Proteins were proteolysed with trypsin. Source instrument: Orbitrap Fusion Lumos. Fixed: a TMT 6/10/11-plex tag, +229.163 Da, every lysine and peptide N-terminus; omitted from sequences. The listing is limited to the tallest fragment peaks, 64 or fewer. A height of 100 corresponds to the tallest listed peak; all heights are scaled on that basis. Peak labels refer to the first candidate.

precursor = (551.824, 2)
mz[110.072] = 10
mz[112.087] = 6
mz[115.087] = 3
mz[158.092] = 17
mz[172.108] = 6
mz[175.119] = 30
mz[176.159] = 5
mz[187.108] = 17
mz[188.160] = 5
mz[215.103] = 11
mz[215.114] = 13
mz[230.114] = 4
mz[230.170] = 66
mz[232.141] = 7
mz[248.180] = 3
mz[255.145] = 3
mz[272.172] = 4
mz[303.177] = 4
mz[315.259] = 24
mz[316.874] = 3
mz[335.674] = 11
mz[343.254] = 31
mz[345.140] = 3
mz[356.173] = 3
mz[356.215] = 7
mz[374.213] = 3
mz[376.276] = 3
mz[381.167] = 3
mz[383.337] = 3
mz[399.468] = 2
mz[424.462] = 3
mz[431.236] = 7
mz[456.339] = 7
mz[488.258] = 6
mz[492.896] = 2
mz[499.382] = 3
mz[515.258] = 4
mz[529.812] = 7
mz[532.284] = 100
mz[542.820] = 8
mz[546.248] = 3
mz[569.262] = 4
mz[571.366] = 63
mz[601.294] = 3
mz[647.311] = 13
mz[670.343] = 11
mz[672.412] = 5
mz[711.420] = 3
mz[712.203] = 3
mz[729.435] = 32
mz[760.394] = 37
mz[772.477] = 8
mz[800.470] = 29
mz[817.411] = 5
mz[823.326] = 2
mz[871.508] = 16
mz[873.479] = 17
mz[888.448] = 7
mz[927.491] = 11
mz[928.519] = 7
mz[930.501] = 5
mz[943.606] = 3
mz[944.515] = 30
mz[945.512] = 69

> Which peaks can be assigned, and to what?
175.119 = y1; 232.141 = y2; 303.177 = y3; 374.213 = y4; 431.236 = y5; 532.284 = y6; 647.311 = y7; 760.394 = y8; 343.254 = b1; 456.339 = b2; 571.366 = b3; 672.412 = b4; 729.435 = b5; 800.470 = b6; 871.508 = b7; 158.092 = y1-NH3; 215.114 = y2-NH3; 515.258 = y6-NH3; 711.420 = b5-H2O; 315.259 = a1; 772.477 = a6; 542.820 = p-H2O++; 230.114 = internal TGA; 345.140 = internal DTGA; 112.087 = immonium R-NH3; 230.170 = intact tag

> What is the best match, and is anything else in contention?
ILDTGAAGR
Confidence in the match: 99%
Alternative assignments: n/a

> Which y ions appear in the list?
y1, y2, y3, y4, y5, y6, y7 and y8.

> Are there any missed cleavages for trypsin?
No, none.